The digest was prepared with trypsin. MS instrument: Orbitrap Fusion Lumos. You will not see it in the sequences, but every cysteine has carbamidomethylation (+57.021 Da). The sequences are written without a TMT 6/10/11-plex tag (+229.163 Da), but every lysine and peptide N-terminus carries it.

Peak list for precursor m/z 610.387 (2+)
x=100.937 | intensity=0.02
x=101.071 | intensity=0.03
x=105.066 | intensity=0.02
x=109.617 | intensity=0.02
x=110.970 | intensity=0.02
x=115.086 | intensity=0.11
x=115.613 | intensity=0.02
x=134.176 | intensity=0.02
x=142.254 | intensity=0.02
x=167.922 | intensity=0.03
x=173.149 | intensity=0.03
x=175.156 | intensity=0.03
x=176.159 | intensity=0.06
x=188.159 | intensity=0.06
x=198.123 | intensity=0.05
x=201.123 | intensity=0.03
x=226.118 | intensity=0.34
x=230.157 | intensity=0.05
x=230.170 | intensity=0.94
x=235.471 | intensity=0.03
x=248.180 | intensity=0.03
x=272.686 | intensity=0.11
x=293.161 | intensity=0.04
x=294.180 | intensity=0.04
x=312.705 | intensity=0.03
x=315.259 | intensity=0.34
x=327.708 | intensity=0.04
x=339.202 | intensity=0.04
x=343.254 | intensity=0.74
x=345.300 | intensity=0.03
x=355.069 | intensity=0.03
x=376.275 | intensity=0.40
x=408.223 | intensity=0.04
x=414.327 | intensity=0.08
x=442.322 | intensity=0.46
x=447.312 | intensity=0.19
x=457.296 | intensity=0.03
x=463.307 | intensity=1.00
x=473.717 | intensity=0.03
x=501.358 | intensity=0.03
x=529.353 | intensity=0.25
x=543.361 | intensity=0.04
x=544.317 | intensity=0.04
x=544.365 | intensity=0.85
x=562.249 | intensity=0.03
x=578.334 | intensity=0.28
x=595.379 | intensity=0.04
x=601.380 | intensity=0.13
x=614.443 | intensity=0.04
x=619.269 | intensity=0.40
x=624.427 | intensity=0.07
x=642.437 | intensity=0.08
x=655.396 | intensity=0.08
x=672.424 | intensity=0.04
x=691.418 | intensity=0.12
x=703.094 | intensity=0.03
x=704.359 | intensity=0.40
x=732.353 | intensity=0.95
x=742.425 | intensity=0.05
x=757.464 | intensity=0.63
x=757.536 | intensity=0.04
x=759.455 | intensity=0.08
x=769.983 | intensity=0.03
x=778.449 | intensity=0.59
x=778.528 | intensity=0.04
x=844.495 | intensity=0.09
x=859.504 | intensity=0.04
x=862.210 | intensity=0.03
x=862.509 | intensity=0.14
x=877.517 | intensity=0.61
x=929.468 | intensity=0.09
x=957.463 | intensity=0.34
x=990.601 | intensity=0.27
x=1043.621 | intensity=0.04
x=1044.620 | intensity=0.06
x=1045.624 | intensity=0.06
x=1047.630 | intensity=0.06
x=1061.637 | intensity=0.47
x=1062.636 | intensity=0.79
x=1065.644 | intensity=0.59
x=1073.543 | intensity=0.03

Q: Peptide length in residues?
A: It contains 7 residues.

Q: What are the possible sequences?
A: {"LVSIDSK": 0.99}

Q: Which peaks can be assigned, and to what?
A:
- 201.123: int SI
- 230.170: cleaved tag
- 315.259: a1
- 343.254: b1
- 376.275: y1
- 414.327: a2
- 442.322: b2
- 463.307: y2
- 501.358: a3
- 529.353: b3
- 578.334: y3
- 601.380: p-H2O^2
- 614.443: a4
- 624.427: b4-H2O
- 642.437: b4
- 691.418: y4
- 757.464: b5
- 778.449: y5
- 844.495: b6
- 859.504: y6-H2O
- 877.517: y6